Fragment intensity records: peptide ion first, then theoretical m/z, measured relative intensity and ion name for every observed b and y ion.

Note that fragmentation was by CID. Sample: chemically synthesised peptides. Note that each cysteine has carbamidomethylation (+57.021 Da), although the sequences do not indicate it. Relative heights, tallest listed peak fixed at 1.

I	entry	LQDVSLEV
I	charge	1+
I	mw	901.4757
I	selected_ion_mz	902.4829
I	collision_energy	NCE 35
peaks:
• 357.177(0.16) (b3)
• 447.245(0.03) (y4)
• 456.245(0.20) (b4)
• 543.277(0.13) (b5)
• 546.313(0.04) (y5)
• 656.361(0.60) (b6)
• 661.340(0.08) (y6)
• 785.404(1.00) (b7)
• 789.399(0.01) (y7)

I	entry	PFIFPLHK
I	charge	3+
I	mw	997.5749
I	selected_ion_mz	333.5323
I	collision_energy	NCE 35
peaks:
• 142.589(0.04) (y2²⁺)
• 147.113(0.09) (y1)
• 199.132(0.89) (y3²⁺)
• 245.128(0.42) (b2)
• 247.658(0.56) (y4²⁺)
• 284.172(0.42) (y2)
• 321.192(0.15) (y5²⁺)
• 358.213(0.75) (b3)
• 377.734(0.40) (y6²⁺)
• 397.256(0.49) (y3)
• 426.742(0.09) (b7²⁺)
• 451.268(0.71) (y7²⁺)
• 494.309(1.00) (y4)
• 505.281(0.78) (b4)
• 602.334(0.15) (b5)
• 641.377(0.20) (y5)
• 715.418(0.04) (b6)

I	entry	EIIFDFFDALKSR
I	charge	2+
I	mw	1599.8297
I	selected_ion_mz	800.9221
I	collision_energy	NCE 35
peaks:
• 243.134(0.06) (b2)
• 262.151(0.05) (y2)
• 345.201(0.02) (y6²⁺)
• 356.218(0.05) (b3)
• 390.246(0.12) (y3)
• 418.735(0.01) (y7²⁺)
• 492.269(0.17) (y8²⁺)
• 503.330(0.09) (y4)
• 549.783(0.09) (y9²⁺)
• 574.367(0.40) (y5)
• 618.313(0.09) (b5)
• 623.317(0.37) (y10²⁺)
• 670.350(0.10) (b11²⁺)
• 679.859(1.00) (y11²⁺)
• 689.394(0.35) (y6)
• 713.866(0.06) (b12²⁺)
• 736.401(0.15) (y12²⁺)
• 765.382(0.09) (b6)
• 836.462(0.41) (y7)
• 912.450(0.25) (b7)
• 983.531(0.60) (y8)
• 1027.477(0.08) (b8)
• 1098.514(0.60) (b9)
• 1211.598(0.03) (b10)
• 1245.626(0.50) (y10)
• 1358.710(0.14) (y11)
• 1426.725(0.02) (b12)